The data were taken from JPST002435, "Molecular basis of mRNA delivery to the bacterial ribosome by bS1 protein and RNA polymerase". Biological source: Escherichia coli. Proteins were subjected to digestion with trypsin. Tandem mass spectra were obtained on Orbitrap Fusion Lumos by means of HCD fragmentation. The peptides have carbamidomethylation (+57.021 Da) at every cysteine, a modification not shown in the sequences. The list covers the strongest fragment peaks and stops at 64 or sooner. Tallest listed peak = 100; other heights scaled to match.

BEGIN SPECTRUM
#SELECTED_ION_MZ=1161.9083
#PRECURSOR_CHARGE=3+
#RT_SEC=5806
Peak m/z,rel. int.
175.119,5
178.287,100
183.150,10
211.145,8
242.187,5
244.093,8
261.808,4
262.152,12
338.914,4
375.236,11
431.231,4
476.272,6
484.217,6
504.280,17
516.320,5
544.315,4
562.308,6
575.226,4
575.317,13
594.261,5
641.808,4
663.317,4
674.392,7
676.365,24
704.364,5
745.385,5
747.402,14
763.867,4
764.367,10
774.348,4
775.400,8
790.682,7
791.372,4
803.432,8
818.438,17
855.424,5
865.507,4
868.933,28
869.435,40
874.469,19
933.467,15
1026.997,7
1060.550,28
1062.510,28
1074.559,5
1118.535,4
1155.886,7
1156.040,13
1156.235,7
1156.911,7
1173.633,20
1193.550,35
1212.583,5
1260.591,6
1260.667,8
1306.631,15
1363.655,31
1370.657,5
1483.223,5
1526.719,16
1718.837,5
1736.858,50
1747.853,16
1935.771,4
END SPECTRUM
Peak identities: {"y1": 175.119, "int PI-CO": 183.150, "int PI": 211.145, "a3": 242.187, "y2": 262.152, "y3": 375.236, "int PIYG": 431.231, "y4": 504.280, "int PIYGL": 544.315, "y5": 575.317, "b6": 674.392, "y6": 676.365, "y7": 747.402, "y14(2+)": 763.867, "b7": 803.432, "y8": 818.438, "y16(2+)": 868.933, "y16(2+) iso1": 869.435, "b8": 874.469, "y9": 933.467, "y19(2+)": 1026.997, "b9": 1060.550, "y10": 1062.510, "y22(2+)": 1156.040, "precursor-NH3(3+)": 1156.235, "b10": 1173.633, "y11": 1193.550, "y23(2+)": 1212.583, "b11": 1260.667, "y12": 1306.631, "y13": 1363.655, "y14": 1526.719, "y16-H2O": 1718.837, "y16": 1736.858, "b16": 1747.853}
Possible sequences:
1) VAVQYIEAWISGNGCVPIYGLMEDAATAEISR, probability 99%
Modifications: only the fixed ones; Calculated monoisotopic mass: 3482.6850 Da; Matched intensity: 69%; Bonds covered: 22 of 31; Protein match: Malate synthase A (aceB, P08997); Position in protein: 424-455; Species: Escherichia coli; Observed mass: 3482.703 Da; Order taken from the database: V1-I6, G12-N13, G14-V16, P17-I18